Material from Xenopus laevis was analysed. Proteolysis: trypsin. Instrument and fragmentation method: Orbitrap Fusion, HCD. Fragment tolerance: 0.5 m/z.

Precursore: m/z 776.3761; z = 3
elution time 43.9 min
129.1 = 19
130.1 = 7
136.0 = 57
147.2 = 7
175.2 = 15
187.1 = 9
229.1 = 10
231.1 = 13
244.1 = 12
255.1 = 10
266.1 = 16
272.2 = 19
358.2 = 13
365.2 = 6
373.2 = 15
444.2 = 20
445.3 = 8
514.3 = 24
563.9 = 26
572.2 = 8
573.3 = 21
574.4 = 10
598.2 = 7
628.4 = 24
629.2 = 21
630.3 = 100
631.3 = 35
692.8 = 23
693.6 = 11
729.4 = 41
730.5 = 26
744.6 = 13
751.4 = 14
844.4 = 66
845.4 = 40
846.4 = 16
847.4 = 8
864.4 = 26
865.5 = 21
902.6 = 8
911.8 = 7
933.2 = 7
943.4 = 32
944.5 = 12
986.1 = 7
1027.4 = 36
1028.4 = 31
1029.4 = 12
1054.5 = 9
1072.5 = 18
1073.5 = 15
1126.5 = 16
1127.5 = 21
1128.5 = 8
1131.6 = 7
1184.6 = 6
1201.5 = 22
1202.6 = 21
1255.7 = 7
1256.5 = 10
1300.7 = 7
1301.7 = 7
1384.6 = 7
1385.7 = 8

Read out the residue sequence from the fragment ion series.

Converting the precursor at m/z 776.3761 (3+) to neutral mass gives 2326.106 Da.

y ladder, starting at 19.018 for water plus a proton, read from the C-terminus:
y1 175.2: +156.2 = R
y2 272.2: +97.0 = P
y3 373.2: +101.0 = T
y4 444.2: +71.0 = A
y5 573.3: +129.1 = E
y6 630.3: +57.0 = G
y7 729.4: +99.1 = V
y8 844.4: +115.0 = D
y9 943.4: +99.0 = V
y10 1072.5: +129.1 = E
y11 1201.5: +129.0 = E
y12 1300.7: +99.2 = V
Going from the last y ion to the whole peptide (MH+): 1026.4 = an open gap

b series, N-terminal residue first, counted from a proton (1.007):
b2 266.1: +265.1 = a mass that would fit H + K/Q
b 751.4: +485.3 = an open gap
b 864.4: +113.0 = L/I
b 1027.4: +163.0 = Y
b 1126.5: +99.1 = V
b 1255.7: +129.2 = E
b 1384.6: +128.9 = E

These steps get as far as <265.1><485.3>LYVEEVDVGEATPR, leaving the gaps open. Any L could be I.

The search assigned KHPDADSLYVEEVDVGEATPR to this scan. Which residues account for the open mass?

KH weighs 265.154, for the gap of 265.1.
PDADS weighs 485.176, for the gap of 485.3.
The peptide's calculated mass is 2326.108 Da.

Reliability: 99%
Peaks accounted for:
136.0	immonium Y
175.2	y1
187.1	y3^2
255.1	y2-NH3
266.1	b2
272.2	y2
365.2	y7^2
373.2	y3
444.2	y4
445.3	y4 iso1
514.3	b9^2
563.9	b10^2
573.3	y5
574.4	y5 iso1
628.4	b11^2
630.3	y6
631.3	y6 iso1
692.8	b12^2
729.4	y7
751.4	b7
844.4	y8
845.4	y8 iso1
864.4	b8
943.4	y9
944.5	y9 iso1
1027.4	b9
1054.5	y10-H2O
1072.5	y10
1073.5	y10 iso1
1126.5	b10
1184.6	y11-NH3
1201.5	y11
1202.6	y11 iso1
1255.7	b11
1300.7	y12
1384.6	b12